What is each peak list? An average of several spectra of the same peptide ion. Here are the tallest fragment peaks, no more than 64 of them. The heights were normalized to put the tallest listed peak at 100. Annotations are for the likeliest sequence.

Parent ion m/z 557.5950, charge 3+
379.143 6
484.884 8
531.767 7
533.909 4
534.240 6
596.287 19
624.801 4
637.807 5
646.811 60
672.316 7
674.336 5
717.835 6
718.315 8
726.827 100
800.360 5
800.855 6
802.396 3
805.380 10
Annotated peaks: 805.380: y7; 531.767: y9^2 +TR; 596.287: y10^2 +E; 646.811: y11^2 +T; 726.827: y12^2 +C(cam); 484.884: y12^3; 800.360: y13^2 +F; 533.909: y13^3; 379.143: b3 +AFC(cam); 637.807: y11-H2O^2; 718.315: y12-NH3^2; 534.240: y13^3 13C; 800.855: y13^2 13C
Candidate: AFC(cam)TETRPFNQGSR (confidence 0.90)
Formula: C70H107N23O23S | Theoretical neutral mass: 1669.7631 Da | Cleavages seen: 6 of 13 | Species: Zea mays

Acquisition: Sample from Zea mays. Peptide fragmentation: CID.